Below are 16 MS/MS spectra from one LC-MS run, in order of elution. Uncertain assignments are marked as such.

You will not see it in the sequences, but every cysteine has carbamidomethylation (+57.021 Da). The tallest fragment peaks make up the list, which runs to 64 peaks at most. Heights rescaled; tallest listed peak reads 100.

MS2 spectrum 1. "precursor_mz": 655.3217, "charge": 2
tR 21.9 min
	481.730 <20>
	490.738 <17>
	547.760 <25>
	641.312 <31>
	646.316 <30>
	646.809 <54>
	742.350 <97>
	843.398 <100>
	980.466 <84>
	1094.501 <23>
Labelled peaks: 641.312 is y5; 742.350 is y6 +T; 843.398 is y7 +T; 980.466 is y8 +H; 490.738 is y8++; 1094.501 is y9 +N; 547.760 is y9++; 481.730 is y8-H2O++; 646.316 is precursor-H2O++; 646.809 is precursor-NH3++
Peptide call: SKNHTTHNQSR
Probability: 99%
Elemental formula: C51H84N22O19
Intensity explained: 100%
Residues the ladder does not order: S1-K2, H7-R11

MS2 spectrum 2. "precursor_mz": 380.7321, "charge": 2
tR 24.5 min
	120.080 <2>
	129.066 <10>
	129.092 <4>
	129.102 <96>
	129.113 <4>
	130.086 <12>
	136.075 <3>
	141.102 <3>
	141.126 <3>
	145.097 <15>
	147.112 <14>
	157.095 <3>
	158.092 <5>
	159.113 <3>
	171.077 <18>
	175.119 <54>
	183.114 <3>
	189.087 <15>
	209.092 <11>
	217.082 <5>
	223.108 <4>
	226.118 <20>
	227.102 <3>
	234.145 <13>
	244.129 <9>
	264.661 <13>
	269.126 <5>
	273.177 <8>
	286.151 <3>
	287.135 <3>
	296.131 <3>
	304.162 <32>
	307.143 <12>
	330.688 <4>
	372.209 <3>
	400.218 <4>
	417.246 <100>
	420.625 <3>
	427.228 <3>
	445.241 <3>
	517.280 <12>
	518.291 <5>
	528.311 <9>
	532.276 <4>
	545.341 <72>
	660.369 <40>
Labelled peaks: -
Peptide call: no confident match

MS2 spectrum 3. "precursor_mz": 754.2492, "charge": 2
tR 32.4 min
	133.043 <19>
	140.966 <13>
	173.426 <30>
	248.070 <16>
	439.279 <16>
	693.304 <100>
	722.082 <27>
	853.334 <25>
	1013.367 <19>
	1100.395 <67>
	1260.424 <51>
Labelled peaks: 693.304 is y6; 853.334 is y7 +C; 1013.367 is y8 +C; 1100.395 is y9 +S; 1260.424 is y10 +C; 248.070 is b2 +SC; 133.043 is immonium C(cam)
Peptide call: SCCSCCPMSCAK
Probability: 90%
Elemental formula: C53H90N18O21S6
Intensity explained: 78%
Residues the ladder does not order: S1-C2, P7-K12

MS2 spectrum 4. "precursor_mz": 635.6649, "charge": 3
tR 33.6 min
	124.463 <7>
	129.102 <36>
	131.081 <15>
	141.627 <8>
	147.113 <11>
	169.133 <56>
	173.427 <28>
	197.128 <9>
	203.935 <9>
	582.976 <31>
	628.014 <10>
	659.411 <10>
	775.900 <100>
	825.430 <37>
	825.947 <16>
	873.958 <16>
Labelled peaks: 147.113 is y1 +K; 659.411 is y6; 775.900 is y14++; 825.430 is y15++ +V; 873.958 is y16++ +P; 582.976 is y16+++; 129.102 is y1-H2O; 131.081 is a2; 169.133 is internal-PV-CO; 197.128 is internal-PV
Peptide call: SAPVSTTETEDKGDVIKK
Probability: 90%
Elemental formula: C80H137N21O32
Intensity explained: 81%
Residues the ladder does not order: S1-A2, S5-K12, G13-K17

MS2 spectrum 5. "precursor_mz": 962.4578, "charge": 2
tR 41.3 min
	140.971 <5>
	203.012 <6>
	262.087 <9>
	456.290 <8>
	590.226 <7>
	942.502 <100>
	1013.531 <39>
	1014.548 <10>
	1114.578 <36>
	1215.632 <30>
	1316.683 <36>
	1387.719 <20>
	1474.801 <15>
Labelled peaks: 456.290 is y4; 942.502 is y9; 1013.531 is y10 +A; 1114.578 is y11 +T; 1215.632 is y12 +T; 1316.683 is y13 +T; 1387.719 is y14 +A; 262.087 is b2 +TC; 590.226 is b6-H2O
Peptide call: TCSTSATTTAPSNSTPIAR
Probability: 90%
Elemental formula: C76H130N24O32S
Intensity explained: 89%
Residues the ladder does not order: T1-C2, S3-S5, P11-T15, P16-R19

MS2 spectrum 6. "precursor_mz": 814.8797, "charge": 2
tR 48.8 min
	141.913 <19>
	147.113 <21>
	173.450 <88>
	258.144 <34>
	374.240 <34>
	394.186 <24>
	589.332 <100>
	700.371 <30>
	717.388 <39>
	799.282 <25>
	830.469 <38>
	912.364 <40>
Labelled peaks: 147.113 is y1 +K; 374.240 is y3 +VQ; 589.332 is y5 +SQ; 717.388 is y6 +Q; 830.469 is y7 +L; 799.282 is b7; 912.364 is b8 +L; 258.144 is y2-NH3; 700.371 is y6-NH3
Peptide call: (pyro)-QSEENNNLQSQVQK
Probability: 90%
Elemental formula: C65H105N21O28
Intensity explained: 74%
Residues the ladder does not order: Q1-N7, S10-Q11, V12-Q13

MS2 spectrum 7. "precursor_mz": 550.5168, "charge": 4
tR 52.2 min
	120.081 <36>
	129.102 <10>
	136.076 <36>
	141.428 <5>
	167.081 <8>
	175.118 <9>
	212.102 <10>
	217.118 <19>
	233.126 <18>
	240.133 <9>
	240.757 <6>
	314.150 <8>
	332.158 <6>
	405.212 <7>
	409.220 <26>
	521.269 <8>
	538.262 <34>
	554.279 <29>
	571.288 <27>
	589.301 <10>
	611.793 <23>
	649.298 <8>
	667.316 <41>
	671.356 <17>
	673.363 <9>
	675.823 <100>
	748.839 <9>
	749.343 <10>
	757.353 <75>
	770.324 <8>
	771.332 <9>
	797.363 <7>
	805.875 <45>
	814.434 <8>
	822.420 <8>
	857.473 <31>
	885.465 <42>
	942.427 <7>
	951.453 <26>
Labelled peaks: 175.118 is y1 +R; 409.220 is y3 +SF; 538.262 is y4 +E; 951.453 is y8; 554.279 is y9++ +R; 611.793 is y10++ +D; 675.823 is y11++ +Q; 757.353 is y12++ +Y; 805.875 is y13++ +P; 589.301 is b5; 649.298 is y5-NH3; 667.316 is y11-NH3++; 748.839 is y12-NH3++; 797.363 is y13-NH3++; 240.133 is b2-H2O; 571.288 is b5-H2O; 314.150 is internal-PSF-H2O; 332.158 is internal-PSF; 120.081 is immonium F; 136.076 is immonium Y; 749.343 is y12-NH3++ iso1
Peptide call: EKPSFPYQDRPSTQESFR
Probability: 99%
Elemental formula: C97H143N27O32
Intensity explained: 72%
Residues the ladder does not order: E1-F5, P11-Q14, S16-F17

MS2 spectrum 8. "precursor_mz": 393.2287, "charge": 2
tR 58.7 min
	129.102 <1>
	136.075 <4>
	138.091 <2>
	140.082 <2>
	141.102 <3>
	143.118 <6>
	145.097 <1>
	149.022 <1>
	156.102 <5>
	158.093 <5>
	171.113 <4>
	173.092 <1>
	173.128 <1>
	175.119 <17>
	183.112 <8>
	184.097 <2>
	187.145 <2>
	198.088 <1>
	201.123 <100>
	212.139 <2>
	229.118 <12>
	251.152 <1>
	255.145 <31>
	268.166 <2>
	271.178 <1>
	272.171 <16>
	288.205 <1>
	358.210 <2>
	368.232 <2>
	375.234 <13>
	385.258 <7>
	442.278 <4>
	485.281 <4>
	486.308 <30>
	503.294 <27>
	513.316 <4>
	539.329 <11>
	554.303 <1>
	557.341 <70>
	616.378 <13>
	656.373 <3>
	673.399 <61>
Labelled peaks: 175.119 is y1 +R; 272.171 is y2 +P; 385.258 is y3 +L; 486.308 is y4 +T; 557.341 is y5 +A; 229.118 is b2 +DL; 158.093 is y1-NH3; 255.145 is y2-NH3; 368.232 is y3-NH3; 539.329 is y5-H2O; 201.123 is a2; 145.097 is internal-AT-CO; 173.092 is internal-AT
Peptide call: DLATLPR
Probability: 98%
Elemental formula: C34H60N10O11
Intensity explained: 63%
Residues the ladder does not order: D1-L2

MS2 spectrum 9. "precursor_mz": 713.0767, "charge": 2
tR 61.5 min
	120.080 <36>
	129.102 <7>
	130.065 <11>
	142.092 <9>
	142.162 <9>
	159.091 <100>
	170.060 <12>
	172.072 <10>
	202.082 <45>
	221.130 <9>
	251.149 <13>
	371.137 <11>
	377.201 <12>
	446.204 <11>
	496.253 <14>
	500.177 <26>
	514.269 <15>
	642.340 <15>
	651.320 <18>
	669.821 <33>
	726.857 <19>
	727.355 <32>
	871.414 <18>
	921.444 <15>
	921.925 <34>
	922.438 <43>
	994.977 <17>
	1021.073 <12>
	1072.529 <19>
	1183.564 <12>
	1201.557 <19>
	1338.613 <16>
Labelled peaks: -
Peptide call: not identified

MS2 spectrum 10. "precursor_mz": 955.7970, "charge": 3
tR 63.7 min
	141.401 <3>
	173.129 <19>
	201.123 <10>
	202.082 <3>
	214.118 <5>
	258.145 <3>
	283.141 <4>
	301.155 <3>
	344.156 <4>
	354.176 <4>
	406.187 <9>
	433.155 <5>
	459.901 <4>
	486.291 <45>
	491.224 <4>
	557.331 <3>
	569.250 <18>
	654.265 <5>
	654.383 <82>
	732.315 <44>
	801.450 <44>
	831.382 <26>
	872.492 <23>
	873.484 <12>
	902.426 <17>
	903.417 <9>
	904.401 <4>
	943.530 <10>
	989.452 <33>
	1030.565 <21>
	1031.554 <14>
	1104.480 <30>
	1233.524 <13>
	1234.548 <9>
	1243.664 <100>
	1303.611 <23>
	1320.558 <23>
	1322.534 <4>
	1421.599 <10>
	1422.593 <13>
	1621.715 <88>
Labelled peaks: -
Peptide call: no reliable match

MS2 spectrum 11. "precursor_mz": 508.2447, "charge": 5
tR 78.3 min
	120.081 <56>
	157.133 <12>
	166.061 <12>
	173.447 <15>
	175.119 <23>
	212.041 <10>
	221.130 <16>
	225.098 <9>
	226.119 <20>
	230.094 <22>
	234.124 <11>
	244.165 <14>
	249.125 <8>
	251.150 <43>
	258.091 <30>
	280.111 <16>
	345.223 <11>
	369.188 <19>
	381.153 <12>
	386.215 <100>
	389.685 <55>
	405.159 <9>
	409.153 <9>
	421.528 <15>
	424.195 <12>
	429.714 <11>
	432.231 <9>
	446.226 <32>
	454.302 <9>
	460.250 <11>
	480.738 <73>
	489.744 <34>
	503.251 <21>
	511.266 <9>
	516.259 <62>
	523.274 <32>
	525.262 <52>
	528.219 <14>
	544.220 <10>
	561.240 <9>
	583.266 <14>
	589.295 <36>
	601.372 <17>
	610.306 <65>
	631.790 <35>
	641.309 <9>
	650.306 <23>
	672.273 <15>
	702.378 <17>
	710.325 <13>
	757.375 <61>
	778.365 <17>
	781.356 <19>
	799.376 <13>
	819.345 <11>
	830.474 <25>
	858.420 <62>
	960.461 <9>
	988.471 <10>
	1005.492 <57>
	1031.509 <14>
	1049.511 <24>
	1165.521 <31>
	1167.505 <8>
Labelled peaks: -
Peptide call: no peptide assigned

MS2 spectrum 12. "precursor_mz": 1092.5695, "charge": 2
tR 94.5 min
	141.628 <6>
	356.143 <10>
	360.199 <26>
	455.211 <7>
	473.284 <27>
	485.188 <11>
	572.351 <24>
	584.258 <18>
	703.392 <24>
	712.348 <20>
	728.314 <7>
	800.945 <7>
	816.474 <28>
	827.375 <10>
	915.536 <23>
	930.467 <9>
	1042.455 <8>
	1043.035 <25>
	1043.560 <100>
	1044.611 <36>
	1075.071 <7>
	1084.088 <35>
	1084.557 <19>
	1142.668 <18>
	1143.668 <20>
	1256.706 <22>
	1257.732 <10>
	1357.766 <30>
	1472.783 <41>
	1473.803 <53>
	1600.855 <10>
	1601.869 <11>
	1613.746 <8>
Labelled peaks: 360.199 is y4; 473.284 is y5 +L; 572.351 is y6 +V; 703.392 is y7 +M; 816.474 is y8 +L; 915.536 is y9 +V; 1142.668 is y11 +VQ; 1256.706 is y12 +N; 1357.766 is y13 +T; 1472.783 is y14 +D; 800.945 is y15++ +K; 1043.035 is y19++; 455.211 is b4; 584.258 is b5 +E; 712.348 is b6 +K; 827.375 is b7 +D; 1042.455 is b9 +TN; 356.143 is internal-PEE; 485.188 is internal-PEEE; 1143.668 is y11 iso1
Peptide call: VPEEEKDTNVQVLMVLGAGR
Probability: 99%
Elemental formula: C93H158N26O32S
Intensity explained: 56%
Residues the ladder does not order: P2-E4, V10-Q11, G17-R20

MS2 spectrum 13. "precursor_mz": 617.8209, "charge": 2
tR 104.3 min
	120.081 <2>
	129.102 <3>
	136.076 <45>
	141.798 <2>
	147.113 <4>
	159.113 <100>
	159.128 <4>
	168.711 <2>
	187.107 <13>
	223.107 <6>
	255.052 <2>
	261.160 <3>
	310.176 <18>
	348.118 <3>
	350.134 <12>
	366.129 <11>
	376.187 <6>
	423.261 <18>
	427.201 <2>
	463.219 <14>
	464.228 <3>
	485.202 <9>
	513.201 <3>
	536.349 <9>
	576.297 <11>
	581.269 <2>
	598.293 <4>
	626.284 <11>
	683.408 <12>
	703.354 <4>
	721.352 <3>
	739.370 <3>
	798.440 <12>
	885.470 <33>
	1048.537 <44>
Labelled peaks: -
Peptide call: no reliable match

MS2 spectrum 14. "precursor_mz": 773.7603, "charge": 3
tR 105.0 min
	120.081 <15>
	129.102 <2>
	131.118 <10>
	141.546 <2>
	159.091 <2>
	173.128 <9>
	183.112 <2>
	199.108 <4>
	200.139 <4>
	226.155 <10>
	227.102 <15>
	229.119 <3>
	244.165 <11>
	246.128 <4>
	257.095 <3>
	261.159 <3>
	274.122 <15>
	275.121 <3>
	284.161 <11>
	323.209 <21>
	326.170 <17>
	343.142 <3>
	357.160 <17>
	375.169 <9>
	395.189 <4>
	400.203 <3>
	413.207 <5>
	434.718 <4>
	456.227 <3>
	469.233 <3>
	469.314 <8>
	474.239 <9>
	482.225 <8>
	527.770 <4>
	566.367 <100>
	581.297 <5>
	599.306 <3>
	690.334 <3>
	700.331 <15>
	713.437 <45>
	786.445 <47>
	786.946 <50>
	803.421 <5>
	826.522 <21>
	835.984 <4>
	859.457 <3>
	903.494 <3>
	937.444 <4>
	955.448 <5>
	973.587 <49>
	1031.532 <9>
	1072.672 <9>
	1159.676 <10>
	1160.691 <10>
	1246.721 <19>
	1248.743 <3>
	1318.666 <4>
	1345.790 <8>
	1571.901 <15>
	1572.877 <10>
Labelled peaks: -
Peptide call: none found

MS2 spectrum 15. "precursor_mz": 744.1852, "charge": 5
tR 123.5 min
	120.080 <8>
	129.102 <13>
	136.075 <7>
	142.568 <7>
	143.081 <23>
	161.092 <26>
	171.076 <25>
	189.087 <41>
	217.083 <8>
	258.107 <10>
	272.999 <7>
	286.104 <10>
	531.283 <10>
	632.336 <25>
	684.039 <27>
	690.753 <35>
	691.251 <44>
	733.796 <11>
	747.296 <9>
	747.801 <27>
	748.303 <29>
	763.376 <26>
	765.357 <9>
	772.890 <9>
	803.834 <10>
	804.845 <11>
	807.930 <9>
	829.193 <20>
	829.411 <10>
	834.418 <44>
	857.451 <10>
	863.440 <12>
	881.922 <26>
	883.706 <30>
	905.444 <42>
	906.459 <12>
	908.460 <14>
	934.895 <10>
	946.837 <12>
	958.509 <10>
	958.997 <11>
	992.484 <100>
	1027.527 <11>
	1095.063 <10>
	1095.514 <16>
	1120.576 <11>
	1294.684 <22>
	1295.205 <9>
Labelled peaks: 531.283 is y4; 632.336 is y5 +T; 763.376 is y6 +M; 834.418 is y7 +A; 905.444 is y8 +A; 992.484 is y9 +S; 1120.576 is y10 +K; 908.460 is y15++; 1095.063 is y18++ +HHV; 189.087 is b2 +ST; 171.076 is b2-H2O; 258.107 is b3-H2O; 161.092 is a2; 143.081 is internal-AA; 217.083 is internal-SE; 120.080 is immonium F; 136.075 is immonium Y
Peptide call: STSESFIQHIVSLVHHVKEQYFKSAAMTLNER
Probability: 90%
Elemental formula: C165H258N46O50S
Intensity explained: 47%
Residues the ladder does not order: S1-T2, S3-V14, H15-V17, K18-F22, L29-R32

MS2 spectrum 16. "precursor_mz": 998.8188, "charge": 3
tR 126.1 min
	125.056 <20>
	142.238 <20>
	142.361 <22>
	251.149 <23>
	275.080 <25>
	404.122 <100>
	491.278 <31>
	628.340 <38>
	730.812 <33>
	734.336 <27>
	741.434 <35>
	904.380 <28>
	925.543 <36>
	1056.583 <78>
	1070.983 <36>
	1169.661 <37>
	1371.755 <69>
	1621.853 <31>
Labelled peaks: 491.278 is y5; 628.340 is y6 +H; 741.434 is y7 +I; 925.543 is y9 +AL; 1056.583 is y10 +M; 1169.661 is y11 +I; 1371.755 is y13 +TT; 1621.853 is y15 +SY; 275.080 is b2 +CN; 404.122 is b3 +E; 730.812 is b12++; 1070.983 is b18++; 904.380 is b15-H2O++; 251.149 is internal-IH
Peptide call: CNEVKDDDLFHSYTTIMALIHLGSSK
Probability: 90%
Elemental formula: C130H204N34O43S2
Intensity explained: 87%
Residues the ladder does not order: C1-N2, V4-H11, L22-K26

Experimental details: The sample was sourced from Homo sapiens. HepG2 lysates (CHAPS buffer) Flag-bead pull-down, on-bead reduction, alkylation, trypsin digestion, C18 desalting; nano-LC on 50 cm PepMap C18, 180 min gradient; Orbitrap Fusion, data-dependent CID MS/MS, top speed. The proteins had been digested by trypsin. Instrument: Orbitrap Fusion (fragmentation by HCD).